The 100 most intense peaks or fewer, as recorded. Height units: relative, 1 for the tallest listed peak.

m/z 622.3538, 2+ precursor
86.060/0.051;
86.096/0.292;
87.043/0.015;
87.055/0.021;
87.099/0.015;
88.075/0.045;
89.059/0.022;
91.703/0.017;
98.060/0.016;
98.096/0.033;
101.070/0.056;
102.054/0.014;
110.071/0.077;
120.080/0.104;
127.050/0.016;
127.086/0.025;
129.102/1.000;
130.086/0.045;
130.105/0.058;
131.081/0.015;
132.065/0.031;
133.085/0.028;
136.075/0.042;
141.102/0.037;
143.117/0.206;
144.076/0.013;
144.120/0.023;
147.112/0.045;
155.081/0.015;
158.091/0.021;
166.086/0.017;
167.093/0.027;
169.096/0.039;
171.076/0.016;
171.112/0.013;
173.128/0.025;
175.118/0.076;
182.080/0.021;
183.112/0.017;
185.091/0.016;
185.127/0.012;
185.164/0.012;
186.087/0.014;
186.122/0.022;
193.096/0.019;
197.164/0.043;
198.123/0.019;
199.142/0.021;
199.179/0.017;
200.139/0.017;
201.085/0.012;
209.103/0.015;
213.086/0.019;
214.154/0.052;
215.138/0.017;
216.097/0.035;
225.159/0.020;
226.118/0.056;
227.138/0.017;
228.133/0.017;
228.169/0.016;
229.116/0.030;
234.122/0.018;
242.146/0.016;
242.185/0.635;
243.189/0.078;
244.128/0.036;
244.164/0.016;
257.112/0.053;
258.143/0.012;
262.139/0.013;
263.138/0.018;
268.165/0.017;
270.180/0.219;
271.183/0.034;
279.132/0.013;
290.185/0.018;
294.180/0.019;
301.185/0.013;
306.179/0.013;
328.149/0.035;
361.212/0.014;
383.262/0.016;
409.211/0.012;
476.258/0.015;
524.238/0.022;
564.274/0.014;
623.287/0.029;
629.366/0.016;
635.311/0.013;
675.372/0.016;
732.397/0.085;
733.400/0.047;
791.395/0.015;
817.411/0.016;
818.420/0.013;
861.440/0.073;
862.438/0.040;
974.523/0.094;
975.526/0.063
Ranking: {"[+57.0215]-VLIEGSINSVR": "50%"}
Neutral mass: 1242.693 Da
Ion assignments:
  175.118 y_1 +R
  675.372 y_6
  732.397 y_7 +G
  861.440 y_8 +E
  974.523 y_9 +I
  270.180 b_2 +[+57.0215]-VL
  383.262 b_3 +I
  158.091 y_1-NH3
  129.102 a_1
  242.185 a_2
  200.139 int. IN-CO
  228.133 int. IN
  258.143 int. GSI
  86.096 immonium L/I
  87.055 immonium N
  102.054 immonium E
  87.099 immonium L/I iso1
  130.105 a_1 iso1
  243.189 a_2 iso1
  271.183 b_2 iso1
  733.400 y_7 iso1
  862.438 y_8 iso1
  975.526 y_9 iso1

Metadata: Protease used: trypsin. Precursors were fragmented using HCD.